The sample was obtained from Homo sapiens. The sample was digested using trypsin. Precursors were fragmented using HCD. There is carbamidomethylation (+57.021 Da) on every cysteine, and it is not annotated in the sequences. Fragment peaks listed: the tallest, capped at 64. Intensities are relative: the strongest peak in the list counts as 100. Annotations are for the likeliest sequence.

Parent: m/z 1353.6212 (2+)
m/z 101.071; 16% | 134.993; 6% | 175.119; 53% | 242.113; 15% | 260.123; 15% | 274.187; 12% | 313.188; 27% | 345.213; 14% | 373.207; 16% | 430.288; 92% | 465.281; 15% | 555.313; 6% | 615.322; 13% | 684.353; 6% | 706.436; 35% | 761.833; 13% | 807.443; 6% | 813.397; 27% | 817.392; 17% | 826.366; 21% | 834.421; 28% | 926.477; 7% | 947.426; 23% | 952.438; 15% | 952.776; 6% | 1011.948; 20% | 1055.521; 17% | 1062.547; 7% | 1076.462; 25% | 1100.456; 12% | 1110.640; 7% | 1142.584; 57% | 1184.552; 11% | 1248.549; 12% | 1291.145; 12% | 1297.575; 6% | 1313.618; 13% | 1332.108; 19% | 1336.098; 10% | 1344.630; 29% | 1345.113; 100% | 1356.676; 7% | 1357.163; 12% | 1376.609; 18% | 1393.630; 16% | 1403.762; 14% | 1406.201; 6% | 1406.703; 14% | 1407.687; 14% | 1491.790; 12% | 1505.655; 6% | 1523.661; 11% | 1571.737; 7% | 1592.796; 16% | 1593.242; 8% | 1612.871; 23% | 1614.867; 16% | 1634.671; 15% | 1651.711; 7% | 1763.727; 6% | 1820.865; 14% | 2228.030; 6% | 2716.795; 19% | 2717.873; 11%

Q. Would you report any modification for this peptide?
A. No, nothing to report.

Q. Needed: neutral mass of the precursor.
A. 2705.228 Da, calculated as (m/z − 1.00728) × 2.

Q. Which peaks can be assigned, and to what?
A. 175.119 [y1+]; 274.187 [y2+]; 430.288 [y3+]; 834.421 [y7+]; 1393.630 [y12+]; 761.833 [y13++]; 1651.711 [y14+]; 826.366 [y14++]; 947.426 [y16++]; 1011.948 [y17++]; 1076.462 [y18++]; 313.188 [b3+]; 555.313 [b5+]; 684.353 [b6+]; 813.397 [b7+]; 926.477 [b8+]; 1055.521 [b9+]; 1184.552 [b10+]; 1313.618 [b11+]; 615.322 [y5-NH3+]; 817.392 [y7-NH3+]; 1248.549 [y11-NH3+]; 1376.609 [y12-NH3+]; 1505.655 [y13-NH3+]; 1634.671 [y14-NH3+]; 1763.727 [y15-NH3+]; 1345.113 [p-NH3++]; 101.071 [Q immonium]

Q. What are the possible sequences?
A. IAQLEEELEEEQGNMEAMSDRVR
Confidence in the match: 0.99
Other candidates: n/a

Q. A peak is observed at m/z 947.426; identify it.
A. The identity of the m/z 947.426 peak is y16++: the last 16 residues (LEEEQGNMEAMSDRVR), charge 2+.

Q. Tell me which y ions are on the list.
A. y1, y2, y3, y7, y12, y13, y14, y16, y17 and y18.

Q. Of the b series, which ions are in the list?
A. b3, b5, b6, b7, b8, b9, b10 and b11.